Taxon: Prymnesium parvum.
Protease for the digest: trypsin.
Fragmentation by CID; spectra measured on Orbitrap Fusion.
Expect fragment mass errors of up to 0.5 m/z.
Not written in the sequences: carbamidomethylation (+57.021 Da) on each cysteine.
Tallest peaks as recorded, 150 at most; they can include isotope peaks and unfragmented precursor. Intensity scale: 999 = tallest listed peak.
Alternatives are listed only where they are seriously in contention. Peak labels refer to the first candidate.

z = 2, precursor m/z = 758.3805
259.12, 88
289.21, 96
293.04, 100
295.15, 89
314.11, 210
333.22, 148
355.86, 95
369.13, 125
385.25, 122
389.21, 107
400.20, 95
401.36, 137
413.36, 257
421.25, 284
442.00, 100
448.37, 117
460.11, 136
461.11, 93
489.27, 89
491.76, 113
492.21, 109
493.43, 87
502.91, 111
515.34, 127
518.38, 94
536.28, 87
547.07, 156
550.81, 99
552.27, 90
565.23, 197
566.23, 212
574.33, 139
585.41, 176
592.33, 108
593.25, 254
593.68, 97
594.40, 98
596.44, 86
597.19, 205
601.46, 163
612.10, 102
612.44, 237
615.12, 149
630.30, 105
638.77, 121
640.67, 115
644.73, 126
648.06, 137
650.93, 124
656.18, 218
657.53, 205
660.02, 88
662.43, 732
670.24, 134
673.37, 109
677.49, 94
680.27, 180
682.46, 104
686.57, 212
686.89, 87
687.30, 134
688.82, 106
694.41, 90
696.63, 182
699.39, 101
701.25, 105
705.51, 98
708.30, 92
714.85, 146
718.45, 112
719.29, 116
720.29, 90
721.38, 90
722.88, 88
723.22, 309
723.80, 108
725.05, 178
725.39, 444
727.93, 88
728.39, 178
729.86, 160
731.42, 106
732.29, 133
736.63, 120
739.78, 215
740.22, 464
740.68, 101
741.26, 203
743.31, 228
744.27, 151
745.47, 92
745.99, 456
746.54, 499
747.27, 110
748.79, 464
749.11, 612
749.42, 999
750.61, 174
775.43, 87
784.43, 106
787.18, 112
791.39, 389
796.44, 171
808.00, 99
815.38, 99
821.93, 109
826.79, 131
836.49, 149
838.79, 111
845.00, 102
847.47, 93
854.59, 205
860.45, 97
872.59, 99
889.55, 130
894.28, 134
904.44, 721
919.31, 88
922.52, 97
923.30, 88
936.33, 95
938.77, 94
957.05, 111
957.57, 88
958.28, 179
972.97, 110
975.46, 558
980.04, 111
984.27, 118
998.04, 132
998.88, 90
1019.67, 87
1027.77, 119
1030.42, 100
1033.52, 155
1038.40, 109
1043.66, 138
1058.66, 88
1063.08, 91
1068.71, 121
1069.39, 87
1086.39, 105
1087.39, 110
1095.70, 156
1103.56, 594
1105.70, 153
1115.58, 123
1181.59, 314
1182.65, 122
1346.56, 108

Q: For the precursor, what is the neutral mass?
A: Taking the proton mass 1.00728 off the m/z and then multiplying by 2 gives 1514.746 Da.

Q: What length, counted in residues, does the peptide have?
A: 14 residues.

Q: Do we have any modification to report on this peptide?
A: No reportable modification.

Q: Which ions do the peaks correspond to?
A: 314.11 (b3+) | 333.22 (y3+) | 385.25 (a4+) | 413.36 (b4+) | 448.37 (y4+) | 612.44 (b6+) | 662.43 (y6+) | 723.22 (y13++) | 725.39 (b7+) | 749.42 (precursor-H2O++) | 791.39 (y7+) | 836.49 (b8-H2O+) | 854.59 (b8+) | 904.44 (y8+) | 975.46 (y9+) | 1068.71 (b10+) | 1103.56 (y10+)

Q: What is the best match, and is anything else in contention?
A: AELVQALEDVDSAR [confident]

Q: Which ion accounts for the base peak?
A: m/z 749.42 is precursor-H2O++: the whole peptide after loss of water.